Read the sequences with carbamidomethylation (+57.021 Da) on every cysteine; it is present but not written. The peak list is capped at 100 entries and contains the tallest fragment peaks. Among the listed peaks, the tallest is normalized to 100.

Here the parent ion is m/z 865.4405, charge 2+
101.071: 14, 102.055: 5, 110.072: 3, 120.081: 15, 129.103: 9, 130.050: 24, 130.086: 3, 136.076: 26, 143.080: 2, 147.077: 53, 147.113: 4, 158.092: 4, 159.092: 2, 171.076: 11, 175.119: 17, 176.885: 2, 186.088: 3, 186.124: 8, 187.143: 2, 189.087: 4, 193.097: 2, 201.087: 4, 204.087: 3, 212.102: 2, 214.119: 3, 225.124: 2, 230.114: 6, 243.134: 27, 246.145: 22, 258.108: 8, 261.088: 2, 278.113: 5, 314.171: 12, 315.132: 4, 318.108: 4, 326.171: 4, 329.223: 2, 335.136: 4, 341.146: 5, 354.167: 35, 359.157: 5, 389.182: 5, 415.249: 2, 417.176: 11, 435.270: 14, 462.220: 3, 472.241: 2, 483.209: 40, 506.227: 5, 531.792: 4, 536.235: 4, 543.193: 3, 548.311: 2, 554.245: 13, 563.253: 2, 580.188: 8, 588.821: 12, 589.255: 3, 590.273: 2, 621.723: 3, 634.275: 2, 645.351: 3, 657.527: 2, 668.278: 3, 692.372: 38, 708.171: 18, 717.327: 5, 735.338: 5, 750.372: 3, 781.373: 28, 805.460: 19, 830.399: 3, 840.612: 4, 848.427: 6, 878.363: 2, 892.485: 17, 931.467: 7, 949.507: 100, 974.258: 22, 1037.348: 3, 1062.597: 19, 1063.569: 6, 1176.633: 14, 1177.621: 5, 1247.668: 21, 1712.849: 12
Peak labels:
ion	m/z
y1	175.119
y5	548.311
y7	692.372
y8	805.460
y9	892.485
y10	949.507
y11	1062.597
y11^2+	531.792
y12	1176.633
y12^2+	588.821
y13	1247.668
b3	354.167
b4	483.209
b5	554.245
b6	668.278
b7	781.373
y1-NH3	158.092
b5-H2O	536.235
a3	326.171
int. AN	186.088
int. EA	201.087
int. EL-H2O	225.124
int. EL	243.134
int. LEA	314.171
int. EAN	315.132
imm Q	101.071
imm E	102.055
Rank 1: [-17.0265]-QELEANLGSLGSSGTKR (98%)
Theoretical neutral mass: 1728.8642 Da; Share of listed intensity explained: 53%; Backbone bonds with an ion: 10 of 16; Species: Trypanosoma brucei; Measured neutral mass: 1728.866 Da

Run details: The origin of the sample is Trypanosoma brucei. Sample details: material: cells; time: bloodstream form. Digestion of the proteins employed trypsin. The spectra were recorded on Q Exactive. Fragment peaks have been charge-reduced to 1+ wherever their charge could be determined.